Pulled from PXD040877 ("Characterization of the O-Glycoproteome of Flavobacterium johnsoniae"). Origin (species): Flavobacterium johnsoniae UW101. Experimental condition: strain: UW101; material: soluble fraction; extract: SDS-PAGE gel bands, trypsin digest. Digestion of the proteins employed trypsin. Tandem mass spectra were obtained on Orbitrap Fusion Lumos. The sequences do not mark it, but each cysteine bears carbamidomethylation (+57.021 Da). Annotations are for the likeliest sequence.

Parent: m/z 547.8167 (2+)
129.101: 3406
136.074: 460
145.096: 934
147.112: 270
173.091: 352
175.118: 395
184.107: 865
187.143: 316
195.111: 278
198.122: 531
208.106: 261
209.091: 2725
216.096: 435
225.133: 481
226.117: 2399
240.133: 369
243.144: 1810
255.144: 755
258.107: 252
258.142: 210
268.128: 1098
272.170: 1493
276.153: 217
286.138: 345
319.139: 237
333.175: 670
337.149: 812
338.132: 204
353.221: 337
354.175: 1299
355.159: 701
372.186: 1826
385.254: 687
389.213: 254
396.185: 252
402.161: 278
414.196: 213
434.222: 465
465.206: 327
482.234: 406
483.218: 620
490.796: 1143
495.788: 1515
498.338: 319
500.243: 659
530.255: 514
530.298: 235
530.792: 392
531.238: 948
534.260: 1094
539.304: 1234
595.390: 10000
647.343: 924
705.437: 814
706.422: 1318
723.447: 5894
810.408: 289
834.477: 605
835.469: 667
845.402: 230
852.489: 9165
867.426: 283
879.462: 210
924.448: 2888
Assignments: y1 +R at 175.12; y2 +P at 272.17; y3 +L at 385.25; y4 +I at 498.34; y5 +P at 595.39; y6 +Q at 723.45; y7 +E at 852.49; y8++ +K at 490.80; b2 +NK at 243.14; b3 +E at 372.19; b4 +Q at 500.24; y2-NH3 at 255.14; y6-NH3 at 706.42; y7-H2O at 834.48; y7-NH3 at 835.47; b2-H2O at 225.13; b2-NH3 at 226.12; b3-H2O at 354.18; b3-NH3 at 355.16; b4-H2O at 482.23; b4-NH3 at 483.22; prec-NH3++ at 539.30; KE-H2O internal at 240.13; EQ internal at 258.11; KE internal at 258.14
Peptide matches:
  NKEQPILPR - confident, 99%
PTMs: none | Elemental formula: C48H83N15O14 | Calculated mass: 1093.6244 Da | Bonds covered: 8 of 8 | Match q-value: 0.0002 | Protein match: beta-galactosidase (Fjoh_2038, A5FIA3) | Position in protein: 883-891 | Species: Flavobacterium johnsoniae | Residues the ladder does not order: none
Probable second peptide in the scan: TAGGYISNASR [z=2] - b2 at 173.09; y5 at 534.26; y6 at 647.34; y7 at 810.41; y8 at 867.43; y9 at 924.45